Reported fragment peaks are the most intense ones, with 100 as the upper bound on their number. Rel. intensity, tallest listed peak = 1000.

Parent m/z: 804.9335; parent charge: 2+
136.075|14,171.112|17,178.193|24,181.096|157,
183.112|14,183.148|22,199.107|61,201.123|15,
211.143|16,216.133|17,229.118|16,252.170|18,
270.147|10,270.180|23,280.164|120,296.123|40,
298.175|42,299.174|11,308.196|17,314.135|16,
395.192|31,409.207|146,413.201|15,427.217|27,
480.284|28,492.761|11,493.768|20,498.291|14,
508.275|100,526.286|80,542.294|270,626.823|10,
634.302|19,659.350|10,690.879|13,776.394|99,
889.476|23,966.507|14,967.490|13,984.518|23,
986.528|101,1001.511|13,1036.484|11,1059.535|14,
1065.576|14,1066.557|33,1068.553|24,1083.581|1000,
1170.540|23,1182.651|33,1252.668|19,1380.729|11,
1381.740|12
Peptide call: LDPTVPPLPFREEV
Match probability: 0.90
Competing matches: none
Mods: none
Source protein: Fatty-acid amide hydrolase 1 (FAAH, O00519)
Location: 305-318
Taxon: Homo sapiens
Measured neutral mass: 1607.852 Da
Cleavage: one end was not made by the enzyme
Labelled peaks:
| m/z | ion |
|---|---|
| 1083.58 | y9 |
| 542.29 | y9(2+) |
| 181.10 | internal PT-H2O |
| 409.21 | b4-H2O |
| 986.53 | y8 |
| 508.28 | b5-H2O |
| 776.39 | y6 |
| 526.29 | b5 |
| 199.11 | internal PT |
| 298.18 | a3 |
| 296.12 | internal DPT-H2O |
| 1066.56 | y9-NH3 |
| 1182.65 | y10 |
| 427.22 | b4 |
| 889.48 | y7 |
| 183.15 | internal PL-CO |
| 493.77 | y8(2+) |
| 308.20 | internal PPL |
| 171.11 | internal PT-CO |
| 314.14 | internal DPT |
| 229.12 | b2 |
| 211.14 | internal PL |
| 413.20 | internal DPTV |
| 201.12 | a2 |
| 498.29 | a5 |
| 1065.58 | y9-H2O |
| 690.88 | y12(2+) |

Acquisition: Sampled organism(s): Homo sapiens. Sample details: material: retinal pigment epithelium, organelle-enriched fraction; clinical group: early AMD (Minnesota Grading System stage 2). The digest was prepared with trypsin. Measured on Orbitrap Fusion Lumos.